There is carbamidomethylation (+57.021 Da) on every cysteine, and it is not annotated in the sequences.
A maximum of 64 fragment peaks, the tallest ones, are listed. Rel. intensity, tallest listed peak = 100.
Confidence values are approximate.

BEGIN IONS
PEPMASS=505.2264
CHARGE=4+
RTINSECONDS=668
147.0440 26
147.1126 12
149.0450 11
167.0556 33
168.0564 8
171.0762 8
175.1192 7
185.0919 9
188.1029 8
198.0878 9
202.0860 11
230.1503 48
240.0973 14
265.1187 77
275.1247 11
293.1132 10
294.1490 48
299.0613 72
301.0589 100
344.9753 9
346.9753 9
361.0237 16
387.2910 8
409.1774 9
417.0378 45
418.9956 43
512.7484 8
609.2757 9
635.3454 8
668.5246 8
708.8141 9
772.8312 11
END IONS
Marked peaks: 147.1126 y1+ +K, 294.1490 y2+ +M(ox), 409.1774 y3+ +D, 635.3454 y5+ +LI, 512.7484 y8++ +HDH, 293.1132 b2+ +YE, 230.1503 y2-CH4SO+, 265.1187 a2+
Top candidate: YEQSPDHHHDHLIDM(ox)K
Confidence: highly likely
Alternatives: none
Mods: oxidation on M15; Molecular formula: C86H124N26O29S; Calculated mass: 2016.8748 Da; Share of listed intensity explained: 31%; Backbone bonds with an ion: 6 of 15; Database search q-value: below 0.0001; Protein's organism: Caulobacter vibrioides; Precursor neutral mass: 2016.876 Da; Stretches of unproven order: Y1-E2, Q3-H8, H9-H11

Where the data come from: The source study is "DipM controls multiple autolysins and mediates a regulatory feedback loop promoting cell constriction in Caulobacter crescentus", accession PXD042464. The sample was sourced from Caulobacter vibrioides. Experimental condition: strain: NA1000 derivative; material: cells; extract: anti-FLAG co-immunoprecipitation after formaldehyde crosslinking. Proteins were cut into peptides with trypsin. Instrument = Q Exactive Plus; fragmentation = HCD.